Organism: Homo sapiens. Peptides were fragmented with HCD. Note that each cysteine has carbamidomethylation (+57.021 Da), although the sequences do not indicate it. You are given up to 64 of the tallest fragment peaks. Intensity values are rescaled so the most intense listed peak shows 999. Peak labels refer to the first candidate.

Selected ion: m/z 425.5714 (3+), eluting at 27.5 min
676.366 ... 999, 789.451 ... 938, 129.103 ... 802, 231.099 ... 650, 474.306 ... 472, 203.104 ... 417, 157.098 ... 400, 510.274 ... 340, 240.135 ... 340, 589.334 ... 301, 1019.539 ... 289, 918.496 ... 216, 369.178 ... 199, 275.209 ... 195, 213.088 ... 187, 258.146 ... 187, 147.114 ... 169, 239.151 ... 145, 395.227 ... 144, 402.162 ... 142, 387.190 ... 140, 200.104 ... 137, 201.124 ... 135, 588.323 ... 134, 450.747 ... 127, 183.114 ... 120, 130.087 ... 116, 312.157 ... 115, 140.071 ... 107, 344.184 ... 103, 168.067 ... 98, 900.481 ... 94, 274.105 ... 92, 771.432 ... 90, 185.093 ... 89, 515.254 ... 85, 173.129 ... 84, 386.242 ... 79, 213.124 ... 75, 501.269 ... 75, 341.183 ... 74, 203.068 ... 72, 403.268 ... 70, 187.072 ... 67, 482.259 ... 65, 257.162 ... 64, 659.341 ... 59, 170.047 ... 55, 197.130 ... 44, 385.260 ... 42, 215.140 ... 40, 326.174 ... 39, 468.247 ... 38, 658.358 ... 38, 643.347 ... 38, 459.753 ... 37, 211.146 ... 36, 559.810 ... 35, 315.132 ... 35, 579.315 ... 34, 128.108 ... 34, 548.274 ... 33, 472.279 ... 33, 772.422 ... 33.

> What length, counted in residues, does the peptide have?
12 residues long.

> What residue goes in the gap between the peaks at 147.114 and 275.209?
Observed difference: 128.095. Matching residue: lysine (K). Residue mass: 128.095.

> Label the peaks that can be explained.
y1 +K (147.11); y2 +K (275.21); y3 +Q (403.27); y4 +A (474.31); y5 +D (589.33); y6 +S (676.37); y7 +L (789.45); y7++ (395.23); y8 +E (918.50); y8++ (459.75); y9 +T (1019.54); y9++ (510.27); y10++ +V (559.81); y11++ +G (588.32); b2 +VG (157.10); y1-NH3 (130.09); y3-H2O (385.26); y3-NH3 (386.24); y6-H2O (658.36); y6-NH3 (659.34); y7-NH3 (772.42); y8-H2O (900.48); y8-H2O++ (450.75); y9-H2O++ (501.27); y11-H2O++ (579.32); b5-H2O (468.25); a2 (129.10); VT-CO internal (173.13); VT-H2O internal (183.11); DA internal (187.07); AQ internal (200.10); VT internal (201.12); SD internal (203.07); TE-CO internal (203.10); TE-H2O internal (213.09); TE internal (231.10); GVT-H2O internal (240.14); QK internal (257.16); GVT internal (258.15); SDA internal (274.11); DAQ internal (315.13); TEL-H2O internal (326.17); TEL internal (344.18); GVTE internal (387.19); SDAQ internal (402.16)

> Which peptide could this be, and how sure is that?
{"VGVTELSDAQKK": "99%"}

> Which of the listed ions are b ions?
b2.

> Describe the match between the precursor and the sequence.
From the calculated m/z, 425.5699, an error of +3.6 ppm follows.

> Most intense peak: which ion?
The peak at m/z 676.366 is assigned to y6, which represents the last 6 residues (SDAQKK), charge 1+.